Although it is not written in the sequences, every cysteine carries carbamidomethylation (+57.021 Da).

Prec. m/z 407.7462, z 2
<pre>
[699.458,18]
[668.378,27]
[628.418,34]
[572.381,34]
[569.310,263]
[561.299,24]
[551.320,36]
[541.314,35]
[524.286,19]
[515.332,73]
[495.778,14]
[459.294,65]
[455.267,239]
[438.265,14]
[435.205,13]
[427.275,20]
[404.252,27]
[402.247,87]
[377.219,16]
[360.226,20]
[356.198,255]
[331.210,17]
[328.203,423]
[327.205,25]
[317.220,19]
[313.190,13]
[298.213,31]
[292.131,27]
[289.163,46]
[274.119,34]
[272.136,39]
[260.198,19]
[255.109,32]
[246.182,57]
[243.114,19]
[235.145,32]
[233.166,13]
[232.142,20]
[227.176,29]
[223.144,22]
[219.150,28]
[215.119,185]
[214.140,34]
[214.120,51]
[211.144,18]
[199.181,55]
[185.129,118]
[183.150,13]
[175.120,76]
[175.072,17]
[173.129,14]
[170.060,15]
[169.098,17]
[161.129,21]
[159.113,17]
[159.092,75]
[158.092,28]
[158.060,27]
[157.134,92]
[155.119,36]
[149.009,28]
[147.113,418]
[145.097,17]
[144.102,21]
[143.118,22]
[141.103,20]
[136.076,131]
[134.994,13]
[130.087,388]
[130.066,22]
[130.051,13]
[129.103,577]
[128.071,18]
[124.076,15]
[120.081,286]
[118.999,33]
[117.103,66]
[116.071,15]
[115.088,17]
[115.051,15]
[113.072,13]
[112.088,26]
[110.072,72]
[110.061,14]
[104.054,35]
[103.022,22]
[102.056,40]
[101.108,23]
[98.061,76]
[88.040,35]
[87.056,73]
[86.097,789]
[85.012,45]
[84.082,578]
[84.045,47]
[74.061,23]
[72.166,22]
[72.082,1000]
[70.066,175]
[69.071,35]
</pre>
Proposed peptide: NIQGK[Formyl]VK
Est. probability: 45%
Also possible: [Formyl]-NIQGKVK (prob. 5%)
Same sequence; the site is what is uncertain.
Neutral mass: 813.478 Da
Labelled peaks for the first candidate: 72.082 imm V; 86.097 imm L/I; 84.082 imm K-NH3; 129.103 y(1)-H2O; 328.203 a(3); 147.113 y(1); 130.087 y(1)-NH3; 569.310 b(5); 356.198 b(3); 455.267 internal IQGK[Formyl]; 87.056 a(1); 459.294 y(4); 246.182 y(2); 214.120 internal GK[Formyl]; 84.045 imm Q-NH3; 541.314 a(5); 668.378 b(6); 101.108 imm K; 313.190 internal GK[Formyl]V

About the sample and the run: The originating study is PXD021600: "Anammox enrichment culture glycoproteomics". Organisms in this study: Candidatus Kuenenia stuttgartensis and Candidatus Brocadia sapporoensis. Sample details: material: enrichment culture biomass. The sample was digested using trypsin. Which instrument and fragmentation? Q Exactive and HCD.